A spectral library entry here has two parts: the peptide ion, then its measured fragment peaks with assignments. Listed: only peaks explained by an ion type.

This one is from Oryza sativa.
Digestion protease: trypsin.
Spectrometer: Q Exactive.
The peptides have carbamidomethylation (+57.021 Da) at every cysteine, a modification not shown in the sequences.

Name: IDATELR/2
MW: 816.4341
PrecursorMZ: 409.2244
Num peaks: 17
102.056 6 imm. E
158.092 7 y1-NH3
175.119 44 y1
201.123 55 a2
229.119 46 b2
284.123 20 ATE-H2O internal
288.202 57 y2
302.135 78 ATE internal
373.207 16 a4
401.204 53 b4
415.216 5 ATEL internal
417.243 7 y3
518.294 19 y4
571.316 7 y5-H2O
589.330 100 y5
687.335 8 y6-NH3
704.358 95 y6
How sure: very strong

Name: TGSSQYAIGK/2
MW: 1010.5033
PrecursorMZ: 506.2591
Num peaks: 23
101.071 8 imm. Q
129.103 43 y1-H2O
130.086 16 y1-NH3
131.082 49 a2
136.076 20 imm. Y
141.066 6 b2-H2O
143.118 7 IG-CO internal
147.113 32 y1
159.076 100 b2
171.111 4 IG internal
186.123 18 y2-H2O
204.134 90 y2
216.098 7 SQ internal
228.098 5 b3-H2O
242.150 4 AIG internal
246.108 6 b3
317.218 28 y3
363.163 5 QYA internal
388.255 23 y4
551.321 26 y5
766.405 17 y7
853.438 18 y8
910.468 5 y9
How sure: very strong

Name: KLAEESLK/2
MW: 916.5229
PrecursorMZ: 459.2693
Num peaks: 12
102.056 22 imm. E
129.102 100 y1-H2O
130.087 25 y1-NH3
147.113 45 y1
260.196 4 y2
347.228 13 y3
450.753 13 precursor-NH3²⁺
476.271 5 y4
605.316 4 y5
658.341 4 b6
676.352 42 y6
789.435 41 y7
How sure: very strong

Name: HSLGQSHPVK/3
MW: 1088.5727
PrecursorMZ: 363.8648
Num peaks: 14
110.072 100 imm. H
129.102 37 y1-H2O
130.086 22 y1-NH3
147.113 23 y1
197.104 3 a2
225.099 10 b2
246.182 4 y2
273.121 2 GQS internal
338.183 2 b3
343.235 11 y3
358.187 3 precursor-NH3³⁺
374.181 2 b7²⁺
414.190 3 b8-NH3²⁺
592.286 2 b6-H2O
How sure: strong